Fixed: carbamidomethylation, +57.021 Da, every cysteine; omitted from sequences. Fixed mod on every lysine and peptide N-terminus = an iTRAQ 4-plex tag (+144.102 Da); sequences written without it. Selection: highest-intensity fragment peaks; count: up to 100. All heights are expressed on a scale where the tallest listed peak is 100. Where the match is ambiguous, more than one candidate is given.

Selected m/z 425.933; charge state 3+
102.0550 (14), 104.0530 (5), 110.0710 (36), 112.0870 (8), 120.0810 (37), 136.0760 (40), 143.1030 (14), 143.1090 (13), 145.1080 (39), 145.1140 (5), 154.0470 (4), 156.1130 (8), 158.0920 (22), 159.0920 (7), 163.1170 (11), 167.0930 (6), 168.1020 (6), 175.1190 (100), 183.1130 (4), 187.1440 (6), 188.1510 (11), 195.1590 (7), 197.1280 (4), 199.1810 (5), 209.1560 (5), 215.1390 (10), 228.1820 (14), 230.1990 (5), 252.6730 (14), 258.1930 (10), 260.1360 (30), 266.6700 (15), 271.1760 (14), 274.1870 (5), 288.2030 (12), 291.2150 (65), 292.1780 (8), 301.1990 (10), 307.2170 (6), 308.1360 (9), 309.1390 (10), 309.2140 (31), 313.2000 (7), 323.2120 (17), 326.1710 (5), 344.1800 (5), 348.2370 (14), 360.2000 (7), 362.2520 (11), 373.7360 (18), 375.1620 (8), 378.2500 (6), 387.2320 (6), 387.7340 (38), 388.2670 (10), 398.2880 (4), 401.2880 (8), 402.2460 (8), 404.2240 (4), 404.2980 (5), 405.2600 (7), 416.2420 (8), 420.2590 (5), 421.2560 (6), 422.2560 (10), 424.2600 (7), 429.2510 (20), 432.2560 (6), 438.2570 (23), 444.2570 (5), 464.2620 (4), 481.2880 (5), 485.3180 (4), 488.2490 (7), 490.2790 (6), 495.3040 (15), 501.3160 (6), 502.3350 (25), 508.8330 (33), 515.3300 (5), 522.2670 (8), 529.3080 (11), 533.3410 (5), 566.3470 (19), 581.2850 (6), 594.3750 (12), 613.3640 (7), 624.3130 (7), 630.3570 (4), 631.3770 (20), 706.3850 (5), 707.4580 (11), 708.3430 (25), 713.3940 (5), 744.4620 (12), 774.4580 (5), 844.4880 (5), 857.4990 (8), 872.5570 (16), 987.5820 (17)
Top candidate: DKLETLIR (confidence 99%)
Modified residues: only the fixed ones
Matched intensity: 38%
Bonds covered: 7 of 7
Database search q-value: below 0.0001
Measured neutral mass: 1274.777 Da
Assignments: y1 = 175.1190, y2 = 288.2030, y3 = 401.2880, y4 = 502.3350, y5 = 631.3770, y6 = 744.4620, y7 2+ = 508.8330, b1 = 260.1360, b2 2+ = 266.6700, b3 2+ = 323.2120, b4 = 774.4580, b4 2+ = 387.7340, b5 2+ = 438.2570, y1-NH3 = 158.0920, y2-NH3 = 271.1760, y5-H2O = 613.3640, b5-H2O = 857.4990, b5-H2O 2+ = 429.2510, p-NH3 3+ = 420.2590, internal LET-H2O = 326.1710, internal LET = 344.1800, internal KLE = 515.3300, imm(E) = 102.0550, imm(R-NH3) = 112.0870, whole tag = 145.1080

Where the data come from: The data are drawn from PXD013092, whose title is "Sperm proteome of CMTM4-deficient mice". Sample: Mus musculus. Sample details: material: sperm; itraq mix: Cmtm4 knockout and wild type. The digest was prepared with trypsin. The measurements were made on Q Exactive.